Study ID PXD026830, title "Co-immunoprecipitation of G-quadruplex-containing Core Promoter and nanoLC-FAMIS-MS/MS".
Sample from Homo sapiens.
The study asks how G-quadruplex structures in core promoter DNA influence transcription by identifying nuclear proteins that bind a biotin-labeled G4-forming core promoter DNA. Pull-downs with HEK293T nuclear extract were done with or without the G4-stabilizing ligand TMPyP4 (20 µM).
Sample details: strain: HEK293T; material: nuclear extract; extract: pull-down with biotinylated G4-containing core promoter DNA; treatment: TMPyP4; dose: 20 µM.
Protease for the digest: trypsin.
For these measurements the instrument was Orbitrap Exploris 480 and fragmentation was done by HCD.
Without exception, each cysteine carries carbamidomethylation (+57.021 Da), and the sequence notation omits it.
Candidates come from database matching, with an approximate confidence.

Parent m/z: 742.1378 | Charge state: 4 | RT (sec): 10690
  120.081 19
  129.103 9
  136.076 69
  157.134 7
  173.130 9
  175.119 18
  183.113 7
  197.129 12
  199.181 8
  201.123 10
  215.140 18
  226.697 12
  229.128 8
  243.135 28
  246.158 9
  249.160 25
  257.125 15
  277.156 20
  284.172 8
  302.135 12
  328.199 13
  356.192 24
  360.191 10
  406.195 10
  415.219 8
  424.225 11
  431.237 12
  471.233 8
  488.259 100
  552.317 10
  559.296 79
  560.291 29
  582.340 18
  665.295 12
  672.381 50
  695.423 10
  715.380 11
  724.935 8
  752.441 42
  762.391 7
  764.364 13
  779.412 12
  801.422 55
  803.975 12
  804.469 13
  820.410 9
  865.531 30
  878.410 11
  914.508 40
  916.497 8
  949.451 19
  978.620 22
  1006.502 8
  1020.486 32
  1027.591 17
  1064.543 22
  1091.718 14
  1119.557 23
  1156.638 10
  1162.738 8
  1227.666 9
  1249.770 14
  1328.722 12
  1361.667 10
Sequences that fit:
1. VGAGAPVYM(diox)AAVLEYLTAEILELAGNAAR [strong]
PTMs: dioxidation on M9 | Calculated monoisotopic mass: 2964.5267 Da | Matched intensity: 67% | Neutral mass: 2964.522 Da
Explained peaks: 175.119 is y1+, 246.158 is y2+, 431.237 is y4+, 488.259 is y5+, 559.296 is y6+, 672.381 is y7+, 801.422 is y8+, 914.508 is y9+, 1027.591 is y10+, 1156.638 is y11+, 1227.666 is y12+, 1328.722 is y13+, 356.192 is b5+, 552.317 is b7+, 715.380 is b8+, 878.410 is b9+, 949.451 is b10+, 1020.486 is b11+, 1119.557 is b12+, 229.128 is y2-NH3+, 471.233 is y5-NH3+, 129.103 is a2+, 328.199 is a5+, 197.129 is int PV, 215.140 is int LT, 243.135 is int LE, 249.160 is int YL-CO, 257.125 is int NAA, 277.156 is int YL, 302.135 is int TAE, 360.191 is int PVY, 406.195 is int LEY, 415.219 is int LTAE, 665.295 is int PVYM(diox)AA, 136.076 is Y immonium